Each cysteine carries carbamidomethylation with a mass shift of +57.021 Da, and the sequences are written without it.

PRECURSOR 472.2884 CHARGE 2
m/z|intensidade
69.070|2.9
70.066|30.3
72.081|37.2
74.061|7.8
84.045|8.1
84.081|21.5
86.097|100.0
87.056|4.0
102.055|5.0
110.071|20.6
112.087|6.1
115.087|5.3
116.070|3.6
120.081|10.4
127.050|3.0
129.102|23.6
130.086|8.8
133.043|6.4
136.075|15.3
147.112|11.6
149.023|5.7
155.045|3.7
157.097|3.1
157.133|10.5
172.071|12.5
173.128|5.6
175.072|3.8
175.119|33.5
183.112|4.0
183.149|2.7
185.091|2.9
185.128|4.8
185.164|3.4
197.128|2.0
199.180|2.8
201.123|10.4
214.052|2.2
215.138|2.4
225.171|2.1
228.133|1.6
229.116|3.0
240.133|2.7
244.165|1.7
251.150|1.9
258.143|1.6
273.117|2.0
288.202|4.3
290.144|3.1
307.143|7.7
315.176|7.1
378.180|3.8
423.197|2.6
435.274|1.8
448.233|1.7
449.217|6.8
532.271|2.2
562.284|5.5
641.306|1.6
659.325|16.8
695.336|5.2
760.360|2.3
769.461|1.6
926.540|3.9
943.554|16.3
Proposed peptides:
1. RISILADR, probability 45%
2. anything else, probability 55%
Measured neutral mass: 942.562 Da
Identified fragments:
ion	m/z
immonium L/I	86.097
immonium R-NH3	112.087
y1	175.119
y2-NH3	273.117
y2	290.144
b7	769.461

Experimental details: The sample material stems from Schistosoma mansoni. Recorded for this sample: material: male head; time: adult, 45 days after mouse infection; sex: male. The protease used was trypsin.